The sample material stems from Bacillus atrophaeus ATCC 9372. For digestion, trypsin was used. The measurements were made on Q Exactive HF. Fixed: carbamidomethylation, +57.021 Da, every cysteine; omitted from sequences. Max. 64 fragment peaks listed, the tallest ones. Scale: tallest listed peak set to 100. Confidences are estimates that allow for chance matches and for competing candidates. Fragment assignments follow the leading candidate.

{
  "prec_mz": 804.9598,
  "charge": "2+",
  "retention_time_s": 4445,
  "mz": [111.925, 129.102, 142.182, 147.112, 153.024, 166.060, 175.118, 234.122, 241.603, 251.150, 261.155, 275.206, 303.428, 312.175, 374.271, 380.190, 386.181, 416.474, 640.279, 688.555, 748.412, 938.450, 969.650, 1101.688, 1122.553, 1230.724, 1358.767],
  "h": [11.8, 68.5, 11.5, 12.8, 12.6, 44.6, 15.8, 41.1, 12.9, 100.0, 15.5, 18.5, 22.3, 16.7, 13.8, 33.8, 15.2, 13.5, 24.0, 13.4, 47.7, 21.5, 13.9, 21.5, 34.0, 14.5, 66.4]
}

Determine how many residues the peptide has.
It contains 14 residues.

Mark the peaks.
y1 +K (147.112), y2 +K (275.206), y3 +V (374.271), y9 (969.650), y12 +EEM (1358.767), y13^2 +H (748.412), b2 +IH (251.150), b3 +E (380.190), b5 +EM (640.279), b8 +INA (938.450), b10 +LA (1122.553), y1-18 (129.102)

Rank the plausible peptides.
IHEEMINALAIVKK - firm